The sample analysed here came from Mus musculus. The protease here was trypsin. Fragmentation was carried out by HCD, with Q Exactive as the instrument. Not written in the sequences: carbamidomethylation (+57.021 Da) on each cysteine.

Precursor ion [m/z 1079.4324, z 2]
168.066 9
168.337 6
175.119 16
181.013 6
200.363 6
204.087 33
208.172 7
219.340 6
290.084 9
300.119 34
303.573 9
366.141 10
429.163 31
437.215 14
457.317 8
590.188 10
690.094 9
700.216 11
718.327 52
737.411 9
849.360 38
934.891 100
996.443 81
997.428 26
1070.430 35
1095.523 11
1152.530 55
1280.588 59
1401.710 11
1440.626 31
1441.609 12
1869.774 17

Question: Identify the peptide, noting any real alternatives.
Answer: ECPSDECGAGVFMGSHFDR, probability 0.99

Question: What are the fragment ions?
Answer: y1 (175.119); b2 (290.084); internal-PSD (300.119); internal-PSDE (429.163); y3 (437.215); b6-H2O (700.216); y6 (718.327); y7 (849.360); y17++ (934.891); y8 (996.443); precursor-H2O++ (1070.430); y9 (1095.523); y10 (1152.530); y12 (1280.588); y13 (1440.626)

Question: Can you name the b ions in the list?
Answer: b2.